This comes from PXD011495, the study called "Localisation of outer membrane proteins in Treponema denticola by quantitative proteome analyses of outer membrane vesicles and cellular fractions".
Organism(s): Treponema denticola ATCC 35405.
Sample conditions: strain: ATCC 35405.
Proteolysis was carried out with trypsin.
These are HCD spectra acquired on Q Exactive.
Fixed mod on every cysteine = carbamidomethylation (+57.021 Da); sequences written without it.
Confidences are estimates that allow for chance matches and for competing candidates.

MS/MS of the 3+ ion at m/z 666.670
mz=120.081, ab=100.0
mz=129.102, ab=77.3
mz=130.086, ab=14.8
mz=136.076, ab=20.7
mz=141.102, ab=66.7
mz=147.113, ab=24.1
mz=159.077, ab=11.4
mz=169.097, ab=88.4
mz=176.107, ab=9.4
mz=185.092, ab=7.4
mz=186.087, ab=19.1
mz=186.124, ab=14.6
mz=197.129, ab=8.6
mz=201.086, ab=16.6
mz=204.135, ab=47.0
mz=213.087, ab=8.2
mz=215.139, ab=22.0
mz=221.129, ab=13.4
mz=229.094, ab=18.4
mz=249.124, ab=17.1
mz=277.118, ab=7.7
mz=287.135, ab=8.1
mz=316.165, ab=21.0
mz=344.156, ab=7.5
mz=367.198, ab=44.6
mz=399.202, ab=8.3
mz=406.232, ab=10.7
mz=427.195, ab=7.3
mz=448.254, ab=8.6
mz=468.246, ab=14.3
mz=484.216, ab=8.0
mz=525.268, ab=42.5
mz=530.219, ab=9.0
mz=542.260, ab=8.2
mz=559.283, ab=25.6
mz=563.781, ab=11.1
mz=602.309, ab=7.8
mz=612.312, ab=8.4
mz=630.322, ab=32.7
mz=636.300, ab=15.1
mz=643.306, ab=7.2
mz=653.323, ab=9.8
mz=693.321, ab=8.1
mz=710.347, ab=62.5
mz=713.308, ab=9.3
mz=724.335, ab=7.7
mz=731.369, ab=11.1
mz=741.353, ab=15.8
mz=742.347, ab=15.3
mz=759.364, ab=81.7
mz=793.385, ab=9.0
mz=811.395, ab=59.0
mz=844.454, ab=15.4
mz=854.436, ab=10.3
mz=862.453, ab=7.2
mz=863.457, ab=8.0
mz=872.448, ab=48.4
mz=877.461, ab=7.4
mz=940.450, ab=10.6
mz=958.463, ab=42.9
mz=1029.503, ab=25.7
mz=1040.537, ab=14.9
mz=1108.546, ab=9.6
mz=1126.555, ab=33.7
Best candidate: KTGSGQAELPAFTGQGTYGK
Conf.: 0.99
Also possible: n/a
Chemical formula: C87H136N24O30; Calculated monoisotopic mass: 1996.9854 Da; Bond coverage: 14 of 19; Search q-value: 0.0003; From protein: TldD/PmbA family protein (TDE_1293, Q73N62); Location: 87-106; Organism: Treponema denticola; Order taken from the database: K1-Q6
Peak identities: imm(F) (120.081), int. PA (169.097), b8 (759.364), y1-H2O (129.102), int. PA-CO (141.102), y7 (710.347), y8 (811.395), b9 (872.448), y2 (204.135), y3 (367.198), y9 (958.463), y5 (525.268), y11 (1126.555), b7 (630.322), y10 (1029.503), b6 (559.283), y1 (147.113), int. PAF (316.165), imm(Y) (136.076), int. GQ (186.087), int. FT (249.124), int. AE (201.086), b8-H2O (741.353), a9 (844.454), y6-NH3 (636.300), b11 (1040.537), y1-NH3 (130.086), y2-H2O (186.124), y4 (468.246), int. FT-CO (221.129), int. TG (159.077), y11++ (563.781), a8 (731.369), y9-H2O (940.450), b9-H2O (854.436), y6 (653.323), y11-H2O (1108.546), y8-H2O (793.385), b7-H2O (612.312), b6-NH3 (542.260), y7-NH3 (693.321), int. TGQ (287.135), int. SGQA (344.156)